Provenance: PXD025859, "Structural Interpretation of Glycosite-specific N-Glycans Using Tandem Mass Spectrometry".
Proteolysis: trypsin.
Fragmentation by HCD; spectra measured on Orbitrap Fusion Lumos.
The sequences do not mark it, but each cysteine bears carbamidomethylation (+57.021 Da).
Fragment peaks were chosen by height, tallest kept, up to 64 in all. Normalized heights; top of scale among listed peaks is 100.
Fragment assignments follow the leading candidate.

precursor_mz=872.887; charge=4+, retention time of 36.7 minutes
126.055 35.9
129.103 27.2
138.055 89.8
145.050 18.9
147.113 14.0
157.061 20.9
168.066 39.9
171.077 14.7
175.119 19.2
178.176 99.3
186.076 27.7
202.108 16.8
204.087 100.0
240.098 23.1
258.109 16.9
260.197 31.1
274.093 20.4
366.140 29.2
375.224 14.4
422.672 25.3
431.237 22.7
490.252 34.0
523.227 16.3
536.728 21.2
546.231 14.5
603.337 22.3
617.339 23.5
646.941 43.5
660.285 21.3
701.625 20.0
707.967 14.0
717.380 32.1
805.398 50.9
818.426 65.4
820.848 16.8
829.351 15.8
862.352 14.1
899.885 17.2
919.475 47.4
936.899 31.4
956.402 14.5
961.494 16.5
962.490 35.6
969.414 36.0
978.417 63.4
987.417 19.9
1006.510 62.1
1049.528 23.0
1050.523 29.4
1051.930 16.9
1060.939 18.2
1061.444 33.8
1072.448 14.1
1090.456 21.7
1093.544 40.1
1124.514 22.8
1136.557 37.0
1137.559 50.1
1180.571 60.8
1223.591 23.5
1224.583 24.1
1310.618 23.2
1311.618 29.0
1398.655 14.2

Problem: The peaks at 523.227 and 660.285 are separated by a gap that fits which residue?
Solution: Delta = 137.058; match: histidine (H) (residue mass 137.059).

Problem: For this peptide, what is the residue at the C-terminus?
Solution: Lysine, written K.

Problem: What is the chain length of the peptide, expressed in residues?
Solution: Its length is 32 residues.

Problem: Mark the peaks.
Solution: 147.113 -> y1 +K, 260.197 -> y2 +L, 375.224 -> y3 +D, 490.252 -> y4 +D, 603.337 -> y5 +I, 717.380 -> y6 +N, 818.426 -> y7 +T, 919.475 -> y8 +T, 1006.510 -> y9 +S, 1093.544 -> y10 +S, 1180.571 -> y11 +S, 258.109 -> b2 +EQ, 523.227 -> b4 +HQ, 660.285 -> b5 +H, 862.352 -> b7 +SD, 1090.456 -> b9 +LD, 829.351 -> b14++, 936.899 -> b17++ +SAG, 987.417 -> b18++ +T, 1060.939 -> b19++ +M[Oxidation], 129.103 -> y1-H2O, 240.098 -> b2-H2O, 422.672 -> b7-H2O++, 1072.448 -> b9-H2O, 536.728 -> b9-H2O++, 978.417 -> b18-H2O++, 1051.930 -> b19-H2O++, 1061.444 -> b19++ 13C

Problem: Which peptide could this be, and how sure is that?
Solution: EQHQHSDLDSNQTHSAGTM[Oxidation]TSSSSTTNIDDLK
Probability correct: 0.99